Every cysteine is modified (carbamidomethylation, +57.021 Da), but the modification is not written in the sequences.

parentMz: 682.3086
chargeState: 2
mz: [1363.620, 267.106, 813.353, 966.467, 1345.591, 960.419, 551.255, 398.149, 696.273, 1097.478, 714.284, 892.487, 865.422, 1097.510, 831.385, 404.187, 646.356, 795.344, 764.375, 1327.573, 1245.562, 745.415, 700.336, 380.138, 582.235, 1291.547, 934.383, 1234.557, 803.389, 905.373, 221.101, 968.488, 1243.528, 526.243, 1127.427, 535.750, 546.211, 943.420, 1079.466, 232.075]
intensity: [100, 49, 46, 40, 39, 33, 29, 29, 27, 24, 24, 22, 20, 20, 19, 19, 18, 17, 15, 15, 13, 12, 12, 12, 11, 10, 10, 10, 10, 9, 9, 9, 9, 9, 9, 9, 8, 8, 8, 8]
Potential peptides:
* EHMTTNVFHFT (0.99)
Elemental formula: C61H86N16O18S; Precursor mass error: -0.0 ppm; Neutral mass: 1362.603 Da
Fragment matches: 267.106 b2+ | 380.138 b3-H2O+ | 398.149 b3+ | 404.187 y3+ | 551.255 y4+ | 582.235 b5-H2O+ | 696.273 b6-H2O+ | 714.284 b6+ | 764.375 y6+ | 795.344 b7-H2O+ | 813.353 b7+ | 865.422 y7+ | 960.419 b8+ | 966.467 y8+ | 1079.466 b9-H2O+ | 1097.478 b9+ | 1097.510 y9+ | 1234.557 y10+

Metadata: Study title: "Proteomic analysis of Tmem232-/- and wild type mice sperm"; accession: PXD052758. This sample is of Mus musculus origin. The sample: material: sperm from caudal epididymis; time: 8 weeks old; multiplexed genotypes: Tmem232 knockout and wild type. The protease here was trypsin. Tandem mass spectra were obtained on timsTOF Pro. Multiply charged fragments may be listed at their singly charged m/z, since the data were charge-deconvoluted.